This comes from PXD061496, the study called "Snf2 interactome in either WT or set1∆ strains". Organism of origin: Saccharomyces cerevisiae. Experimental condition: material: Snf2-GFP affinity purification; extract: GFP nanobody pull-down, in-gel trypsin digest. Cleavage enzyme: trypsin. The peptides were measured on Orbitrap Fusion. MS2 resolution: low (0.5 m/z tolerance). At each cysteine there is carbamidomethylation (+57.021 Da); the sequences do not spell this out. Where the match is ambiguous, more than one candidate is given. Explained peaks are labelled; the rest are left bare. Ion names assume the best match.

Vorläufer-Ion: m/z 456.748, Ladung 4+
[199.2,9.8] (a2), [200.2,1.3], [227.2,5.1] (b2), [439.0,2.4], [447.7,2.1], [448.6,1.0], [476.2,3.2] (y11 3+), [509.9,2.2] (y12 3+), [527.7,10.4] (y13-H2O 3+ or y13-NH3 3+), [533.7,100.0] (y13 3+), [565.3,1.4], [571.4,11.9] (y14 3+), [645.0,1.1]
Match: LIATHTNLERDEQKR [high, 90%]
Theoretical neutral mass: 1822.9650 Da; Share of listed intensity explained: 94%; Bonds covered: 4 of 14; From protein: Transcription regulatory protein SNF2 (SNF2, P22082); Location: 633-647; Taxon: Saccharomyces cerevisiae; Order not fixed by the main ion series: H5-R15